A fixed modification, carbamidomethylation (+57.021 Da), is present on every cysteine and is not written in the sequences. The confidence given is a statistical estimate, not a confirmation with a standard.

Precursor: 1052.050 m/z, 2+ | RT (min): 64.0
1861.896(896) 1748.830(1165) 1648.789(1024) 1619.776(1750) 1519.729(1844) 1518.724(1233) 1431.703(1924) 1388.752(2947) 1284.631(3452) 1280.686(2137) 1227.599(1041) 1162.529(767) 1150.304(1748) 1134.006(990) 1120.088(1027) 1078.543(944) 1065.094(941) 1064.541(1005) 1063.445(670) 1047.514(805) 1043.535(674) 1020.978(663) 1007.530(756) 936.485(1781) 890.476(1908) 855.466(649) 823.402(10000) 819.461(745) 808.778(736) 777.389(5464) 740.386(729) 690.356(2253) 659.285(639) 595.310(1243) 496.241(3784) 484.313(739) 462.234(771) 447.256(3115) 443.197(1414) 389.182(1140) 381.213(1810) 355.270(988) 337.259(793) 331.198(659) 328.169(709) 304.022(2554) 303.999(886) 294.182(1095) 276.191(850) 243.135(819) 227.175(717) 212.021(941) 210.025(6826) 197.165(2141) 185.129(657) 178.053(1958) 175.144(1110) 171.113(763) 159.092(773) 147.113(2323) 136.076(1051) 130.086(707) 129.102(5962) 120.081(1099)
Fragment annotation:
147.113 → y1 +K
294.182 → y2 +F
381.213 → y3 +S
496.241 → y4 +D
595.310 → y5 +V
823.402 → y7 +PM
936.485 → y8 +L
1064.541 → y9 +Q
1227.599 → y10 +Y
1284.631 → y11 +G
1431.703 → y12 +F
1518.724 → y13 +S
1619.776 → y14 +T
1748.830 → y15 +E
1861.896 → y16 +L
355.270 → b3 +KIL
484.313 → b4 +E
819.461 → b7 +TSF
1280.686 → b11
129.102 → y1-H2O
130.086 → y1-NH3
1047.514 → y9-NH3
337.259 → b3-H2O
1043.535 → parent-NH3++
227.175 → internal-IL
243.135 → internal-LE
328.169 → internal-PMV
443.197 → internal-PMVD
462.234 → internal-GYQL
120.081 → Imm-F
136.076 → Imm-Y
1519.729 → y13 iso1
Best candidate: KILETSFGYQLPMVDSFK, 99%
Modifications: none
Elemental formula: C98H151N21O28S
Calculated monoisotopic mass: 2102.0758 Da
Share of listed intensity explained: 53%
Cleavages seen: 15 of 17
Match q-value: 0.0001
Source protein: NACHT, LRR and PYD domains-containing protein 11 (NLRP11, P59045)
Residues: 505-522
Taxon: Homo sapiens
Precursor neutral mass: 2102.085 Da

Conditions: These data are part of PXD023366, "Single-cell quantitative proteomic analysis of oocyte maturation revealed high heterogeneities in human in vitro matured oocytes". The sample originates from Homo sapiens. Protease: trypsin. Mass spectrometer: Q Exactive HF. Fragmentation method: HCD.